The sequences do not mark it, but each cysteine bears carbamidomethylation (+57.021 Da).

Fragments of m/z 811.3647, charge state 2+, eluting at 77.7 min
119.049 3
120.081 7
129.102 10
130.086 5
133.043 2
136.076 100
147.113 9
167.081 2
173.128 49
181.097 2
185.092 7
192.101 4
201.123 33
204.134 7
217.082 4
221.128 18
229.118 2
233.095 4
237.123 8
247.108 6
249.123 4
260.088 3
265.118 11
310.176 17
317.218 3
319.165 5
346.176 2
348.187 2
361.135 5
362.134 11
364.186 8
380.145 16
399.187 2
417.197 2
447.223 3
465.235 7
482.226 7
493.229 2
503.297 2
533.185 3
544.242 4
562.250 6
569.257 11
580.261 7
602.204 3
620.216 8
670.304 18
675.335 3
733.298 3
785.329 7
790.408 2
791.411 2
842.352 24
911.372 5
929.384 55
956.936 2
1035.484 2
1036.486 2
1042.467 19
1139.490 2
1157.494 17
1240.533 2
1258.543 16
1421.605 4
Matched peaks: y1 147.11 | y2 310.18 | y4 482.23 | y5 569.26 | y6 670.30 | y7 785.33 | y8 842.35 | y9 929.38 | y10 1042.47 | y11 1157.49 | y12 1258.54 | y13 1421.61 | b2 201.12 | b3 364.19 | b4 465.24 | b5 580.26 | y1-18 129.10 | y1-17 130.09 | y9-18 911.37 | y11-18 1139.49 | y12-18 1240.53 | b3-18 346.18 | b4-18 447.22 | b5-18 562.25 | b6-18 675.34 | a2 173.13 | int. TD 217.08 | int. DI 229.12 | int. YT-28 237.12 | int. YT-18 247.11 | int. SGD 260.09 | int. YT 265.12 | int. SGDT 361.14 | int. YTD-18 362.13 | int. YTD 380.15 | int. TDIS 417.20 | int. LYTD 493.23 | Imm-Y 136.08
Proposed sequence: SLYTDISGDTSGDYK
Posterior probability: 99%
Formula: C69H104N16O29
Theoretical neutral mass: 1620.7155 Da
Mass error: -0.4 ppm
Share of listed intensity explained: 83%
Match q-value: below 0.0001
Protein: Annexin (anxa11a, A0A8C4GN54)
Species: Dicentrarchus labrax
Precursor neutral mass: 1620.715 Da
Stretches of unproven order: S1-L2, G12-D13

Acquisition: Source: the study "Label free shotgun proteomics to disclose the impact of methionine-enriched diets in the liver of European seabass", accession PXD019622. Species of origin: Dicentrarchus labrax. Protein cleavage by trypsin. The spectra were recorded on Q Exactive.